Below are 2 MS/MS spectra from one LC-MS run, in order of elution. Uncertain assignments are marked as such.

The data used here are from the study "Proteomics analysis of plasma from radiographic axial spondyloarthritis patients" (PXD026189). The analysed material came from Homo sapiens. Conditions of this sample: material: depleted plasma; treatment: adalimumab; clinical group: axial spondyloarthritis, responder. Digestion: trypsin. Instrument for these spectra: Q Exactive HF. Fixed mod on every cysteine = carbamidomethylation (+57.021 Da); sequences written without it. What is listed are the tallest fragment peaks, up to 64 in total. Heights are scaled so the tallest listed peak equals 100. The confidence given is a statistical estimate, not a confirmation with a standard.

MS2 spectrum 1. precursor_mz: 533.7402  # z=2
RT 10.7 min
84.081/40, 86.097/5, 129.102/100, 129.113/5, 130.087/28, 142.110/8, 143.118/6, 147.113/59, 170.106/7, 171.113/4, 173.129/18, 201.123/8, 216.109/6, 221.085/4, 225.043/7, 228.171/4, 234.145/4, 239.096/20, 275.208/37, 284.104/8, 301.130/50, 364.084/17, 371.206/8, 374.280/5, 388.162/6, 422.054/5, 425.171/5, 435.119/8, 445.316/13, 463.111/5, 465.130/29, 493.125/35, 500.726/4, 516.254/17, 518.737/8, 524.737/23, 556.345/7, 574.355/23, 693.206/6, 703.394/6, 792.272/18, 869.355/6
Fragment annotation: [(147.113, "y1"), (574.355, "y5"), (493.125, "b4"), (129.102, "y1-H2O"), (130.087, "y1-NH3"), (556.345, "y5-H2O"), (465.130, "a4"), (524.737, "parent-H2O²⁺"), (84.081, "imm. K-NH3"), (86.097, "imm. L/I")]
Putative IDs:
#1 M[Oxidation]DDDDAKLK - 30%
#2 none of these - 70%

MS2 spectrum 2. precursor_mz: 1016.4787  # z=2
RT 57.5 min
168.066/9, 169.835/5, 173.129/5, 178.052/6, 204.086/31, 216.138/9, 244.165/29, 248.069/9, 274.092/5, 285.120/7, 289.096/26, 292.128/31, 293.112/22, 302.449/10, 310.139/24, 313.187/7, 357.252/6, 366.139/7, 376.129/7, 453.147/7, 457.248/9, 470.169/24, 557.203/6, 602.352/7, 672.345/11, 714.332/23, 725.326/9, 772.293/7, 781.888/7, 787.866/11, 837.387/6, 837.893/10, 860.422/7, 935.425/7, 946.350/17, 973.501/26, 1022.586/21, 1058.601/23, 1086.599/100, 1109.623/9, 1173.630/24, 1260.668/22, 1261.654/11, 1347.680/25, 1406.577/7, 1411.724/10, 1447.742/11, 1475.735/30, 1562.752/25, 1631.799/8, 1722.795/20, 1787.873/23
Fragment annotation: [(244.165, "y2"), (1086.599, "y10"), (1631.799, "y14"), (1787.873, "y15"), (946.350, "b7")]
Putative IDs:
#1 EDRDDEWMGVSLARQPK - 30%
#2 none of these - 70%